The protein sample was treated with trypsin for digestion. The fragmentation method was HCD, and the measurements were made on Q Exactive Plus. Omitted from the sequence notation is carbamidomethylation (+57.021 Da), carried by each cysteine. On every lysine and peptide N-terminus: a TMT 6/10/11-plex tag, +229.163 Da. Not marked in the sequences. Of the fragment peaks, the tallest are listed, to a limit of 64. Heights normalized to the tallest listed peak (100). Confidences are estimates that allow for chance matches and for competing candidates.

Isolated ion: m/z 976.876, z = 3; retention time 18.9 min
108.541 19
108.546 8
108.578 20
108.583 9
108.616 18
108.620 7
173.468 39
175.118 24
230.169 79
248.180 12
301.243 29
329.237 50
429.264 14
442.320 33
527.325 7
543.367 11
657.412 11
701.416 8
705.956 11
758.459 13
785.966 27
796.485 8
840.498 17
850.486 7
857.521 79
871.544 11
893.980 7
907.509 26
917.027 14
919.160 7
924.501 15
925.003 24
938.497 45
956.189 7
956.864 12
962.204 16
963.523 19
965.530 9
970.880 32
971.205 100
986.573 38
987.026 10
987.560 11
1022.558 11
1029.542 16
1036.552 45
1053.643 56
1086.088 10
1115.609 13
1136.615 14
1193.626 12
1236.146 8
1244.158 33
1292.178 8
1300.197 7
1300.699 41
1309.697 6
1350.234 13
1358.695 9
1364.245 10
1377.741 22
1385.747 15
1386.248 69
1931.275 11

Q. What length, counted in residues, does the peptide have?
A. It has 19 residues.

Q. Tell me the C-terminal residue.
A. R (arginine).

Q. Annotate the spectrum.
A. 175.118 y1 | 230.169 intact tag | 301.243 a1 | 329.237 b1 | 429.264 y5^2+ | 442.320 b2 | 527.325 y7^2+ | 543.367 b3 | 657.412 b4 | 705.956 y8^2+ | 758.459 b5 | 785.966 y9^2+ | 840.498 y5-NH3 | 850.486 y10^2+ | 857.521 y5 | 871.544 b6 | 907.509 y11^2+ | 938.497 b12^2+ | 963.523 y12-NH3^2+ | 970.880 p-H2O^3+ | 971.205 p-NH3^3+ | 986.573 b7 | 987.026 b13^2+ | 1029.542 y13^2+ | 1036.552 b14^2+ | 1053.643 y7 | 1086.088 y14^2+ | 1115.609 b8 | 1136.615 y15^2+ | 1193.626 y16^2+ | 1244.158 y17^2+ | 1292.178 y18-NH3^2+ | 1300.699 y18^2+ | 1358.695 b10 | 1377.741 b18^2+

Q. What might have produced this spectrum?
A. VITNTLDENECKPVPPMKR (prob. 0.99)

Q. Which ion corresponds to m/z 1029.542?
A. The peak at m/z 1029.542 is the ion y13^2+, which here means the last 13 residues (DENECKPVPPMKR), charge 2+.

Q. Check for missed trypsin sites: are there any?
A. 1 (after K18).